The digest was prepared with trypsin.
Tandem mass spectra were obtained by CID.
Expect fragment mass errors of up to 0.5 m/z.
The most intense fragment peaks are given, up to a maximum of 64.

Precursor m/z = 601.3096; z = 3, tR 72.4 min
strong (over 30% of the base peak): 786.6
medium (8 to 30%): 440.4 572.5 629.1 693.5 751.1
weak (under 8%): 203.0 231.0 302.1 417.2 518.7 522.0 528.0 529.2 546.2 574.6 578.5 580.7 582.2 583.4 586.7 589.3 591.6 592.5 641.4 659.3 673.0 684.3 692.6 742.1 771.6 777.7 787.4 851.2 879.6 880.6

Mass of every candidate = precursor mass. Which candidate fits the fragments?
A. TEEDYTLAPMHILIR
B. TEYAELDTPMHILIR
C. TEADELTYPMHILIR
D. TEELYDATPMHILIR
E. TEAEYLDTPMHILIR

Result: C, TEADELTYPMHILIR.

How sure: 99%
Identified fragments: a(2) = 203.0, b(2) = 231.0, y(7) 2+ = 440.4, y(8) 2+ = 522.0, y(9) 2+ = 572.5, y(10) 2+ = 629.1, y(11) 2+ = 693.5, y(12) 2+ = 751.1, y(13)-H2O 2+ = 777.7, y(13) 2+ = 786.6, y(7) = 879.6, y(7) 13C = 880.6